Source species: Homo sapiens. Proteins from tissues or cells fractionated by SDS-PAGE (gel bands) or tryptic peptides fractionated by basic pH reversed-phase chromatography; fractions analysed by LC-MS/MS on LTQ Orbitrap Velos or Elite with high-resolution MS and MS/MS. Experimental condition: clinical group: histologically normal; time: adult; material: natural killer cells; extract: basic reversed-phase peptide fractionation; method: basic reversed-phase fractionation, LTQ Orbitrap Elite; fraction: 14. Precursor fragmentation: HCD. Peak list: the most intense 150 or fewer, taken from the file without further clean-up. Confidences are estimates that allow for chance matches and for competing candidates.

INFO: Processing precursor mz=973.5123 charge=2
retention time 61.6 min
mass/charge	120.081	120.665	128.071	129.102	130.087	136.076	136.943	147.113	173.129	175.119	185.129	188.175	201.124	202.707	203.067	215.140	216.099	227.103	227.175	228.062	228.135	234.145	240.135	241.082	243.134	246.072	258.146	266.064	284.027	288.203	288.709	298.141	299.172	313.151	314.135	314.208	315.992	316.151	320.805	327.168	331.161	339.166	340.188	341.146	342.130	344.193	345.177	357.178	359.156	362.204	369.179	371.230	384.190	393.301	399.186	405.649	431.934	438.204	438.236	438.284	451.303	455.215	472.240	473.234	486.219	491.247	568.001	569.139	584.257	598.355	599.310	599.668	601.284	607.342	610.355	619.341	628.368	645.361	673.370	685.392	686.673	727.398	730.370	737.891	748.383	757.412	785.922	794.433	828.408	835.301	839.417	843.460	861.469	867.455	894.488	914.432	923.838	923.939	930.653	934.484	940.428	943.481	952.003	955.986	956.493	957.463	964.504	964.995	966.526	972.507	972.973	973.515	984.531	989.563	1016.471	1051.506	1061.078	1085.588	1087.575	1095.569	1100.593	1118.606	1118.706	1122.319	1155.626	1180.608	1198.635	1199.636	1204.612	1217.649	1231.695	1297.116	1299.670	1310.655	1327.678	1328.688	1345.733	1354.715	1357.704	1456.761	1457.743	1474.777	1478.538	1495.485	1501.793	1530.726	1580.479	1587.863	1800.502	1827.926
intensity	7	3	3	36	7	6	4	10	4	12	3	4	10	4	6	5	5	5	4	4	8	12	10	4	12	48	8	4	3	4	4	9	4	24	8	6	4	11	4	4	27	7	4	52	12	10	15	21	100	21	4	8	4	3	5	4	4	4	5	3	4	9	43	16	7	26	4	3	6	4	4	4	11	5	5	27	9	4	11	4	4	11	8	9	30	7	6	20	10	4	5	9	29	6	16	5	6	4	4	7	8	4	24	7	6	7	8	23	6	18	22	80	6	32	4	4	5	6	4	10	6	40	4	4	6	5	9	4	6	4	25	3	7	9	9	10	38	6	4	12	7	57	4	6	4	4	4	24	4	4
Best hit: [Carbamyl]-DSLLENLEKIEKEQSK - 99%
Modified residues: carbamylation on the N-terminus
Elemental formula: C82H140N22O32
Intensity explained: 68%
Backbone bonds with an ion: 15 of 15
Neutral mass: 1945.010 Da
Peaks accounted for: 359.156 [b3], 973.515 [prec²⁺], 1474.777 [y12], 341.146 [b3-H2O], 246.072 [b2], 472.240 [b4], 1118.606 [y9], 1345.733 [y11], 129.102 [y1-H2O], 989.563 [y8], 748.383 [y6], 861.469 [y7], 619.341 [y5], 331.161 [a3], 491.247 [y4], 1231.695 [y10], 1587.863 [y13], 964.995 [prec-NH3²⁺], 357.178 [internal-LEN], 362.204 [y3], 794.433 [y13²⁺], 894.488 [y15²⁺], 473.234 [y4-H2O], 345.177 [y3-NH3], 1456.761 [y12-H2O], 243.134 [internal-LE], 234.145 [y2], 673.370 [y11²⁺], 601.284 [b5], 147.113 [y1], 201.124 [internal-SL], 1328.688 [b11+i], 828.408 [b7], 344.193 [y3-H2O], 240.135 [internal-EK-H2O], 843.460 [y7-H2O], 1198.635 [b10], 1327.678 [b11], 737.891 [y12²⁺], 1310.655 [b11-NH3], 730.370 [y6-H2O], 228.135 [internal-NL], 940.428 [b8-NH3], 371.230 [internal-LEK], 964.504 [prec-H2O²⁺], 258.146 [internal-EK], 130.087 [y1-NH3], 1457.743 [y12-NH3], 486.219 [internal-ENLE], 339.166 [internal-LEN-H2O], 314.208 [internal-SLL], 785.922 [y13-NH3²⁺], 1100.593 [y9-H2O], 215.140 [internal-LE-CO], 607.342 [y10-H2O²⁺], 216.099 [internal-QS], 173.129 [internal-SL-CO], 227.175 [internal-LL], 228.062 [b2-H2O], 1199.636 [b10+i]